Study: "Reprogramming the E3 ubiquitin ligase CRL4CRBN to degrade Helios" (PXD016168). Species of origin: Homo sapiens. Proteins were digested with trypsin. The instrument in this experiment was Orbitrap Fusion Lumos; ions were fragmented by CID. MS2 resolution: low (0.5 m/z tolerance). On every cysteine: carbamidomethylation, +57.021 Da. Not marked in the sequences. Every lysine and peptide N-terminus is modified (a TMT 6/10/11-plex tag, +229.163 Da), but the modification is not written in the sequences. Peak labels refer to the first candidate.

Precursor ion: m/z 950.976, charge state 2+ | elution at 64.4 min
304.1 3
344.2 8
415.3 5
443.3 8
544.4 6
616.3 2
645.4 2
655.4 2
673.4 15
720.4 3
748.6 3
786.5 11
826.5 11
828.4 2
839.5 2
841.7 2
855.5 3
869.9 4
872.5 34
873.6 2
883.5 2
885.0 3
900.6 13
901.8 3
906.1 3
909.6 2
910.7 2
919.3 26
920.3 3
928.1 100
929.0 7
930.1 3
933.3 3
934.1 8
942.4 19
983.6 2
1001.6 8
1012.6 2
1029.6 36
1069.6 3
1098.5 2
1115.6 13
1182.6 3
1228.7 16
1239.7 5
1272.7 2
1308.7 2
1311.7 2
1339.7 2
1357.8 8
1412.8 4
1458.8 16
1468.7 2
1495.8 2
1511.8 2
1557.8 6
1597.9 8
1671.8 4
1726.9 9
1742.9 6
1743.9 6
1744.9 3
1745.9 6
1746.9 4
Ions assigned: y2 +ER (304.1), y7 (872.5), y8 +E (1001.6), y9 +N (1115.6), y10 +L (1228.7), y11 +E (1357.8), y12 +T (1458.8), y13 +V (1557.8), b1 +N (344.2), b2 +V (443.3), b3 +T (544.4), b4 +E (673.4), b5 +L (786.5), b6 +N (900.6), b7 +E (1029.6), b9 +PL (1239.7), b11 +S[Formyl]N (1468.7), b12 +E (1597.9), b13 +E (1726.9), y7-NH3 (855.5), y8-H2O (983.6), y9-NH3 (1098.5), y11-H2O (1339.7), b4-H2O (655.4), b6-NH3 (883.5), b7-NH3 (1012.6), y7+i (873.6), b6+i (901.8)
Best hit: NVTELNEPLS[Formyl]NEER
Confidence: 0.80
Other possibilities: other [0.20]